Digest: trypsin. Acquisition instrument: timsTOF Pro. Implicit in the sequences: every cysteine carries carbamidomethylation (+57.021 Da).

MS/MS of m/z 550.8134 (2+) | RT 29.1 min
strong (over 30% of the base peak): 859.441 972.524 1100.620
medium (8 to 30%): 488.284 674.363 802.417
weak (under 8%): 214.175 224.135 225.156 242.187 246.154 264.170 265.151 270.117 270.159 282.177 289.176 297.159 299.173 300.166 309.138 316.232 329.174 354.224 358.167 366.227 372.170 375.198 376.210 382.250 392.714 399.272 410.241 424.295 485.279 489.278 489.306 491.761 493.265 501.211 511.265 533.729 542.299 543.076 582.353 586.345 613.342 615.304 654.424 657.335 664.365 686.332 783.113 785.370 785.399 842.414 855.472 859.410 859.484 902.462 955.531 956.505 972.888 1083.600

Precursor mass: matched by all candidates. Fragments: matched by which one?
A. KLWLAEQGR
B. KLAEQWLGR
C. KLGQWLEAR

Option C. Counting the matched b and y ions gives 3 for A, 3 for B and 10 for C.

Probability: 99%
Fragment matches: 246.154 y2 | 375.198 y3 | 488.284 y4 | 674.363 y5 | 802.417 y6 | 859.441 y7 | 972.524 y8 | 242.187 b2 | 613.342 b5 | 855.472 b7 | 358.167 y3-NH3 | 657.335 y5-NH3 | 329.174 y5-NH3²⁺ | 785.399 y6-NH3 | 392.714 y6-H2O²⁺ | 842.414 y7-NH3 | 225.156 b2-NH3 | 282.177 b3-NH3 | 410.241 b4-NH3 | 542.299 parent-NH3²⁺ | 1100.620 parent | 299.173 LGQ internal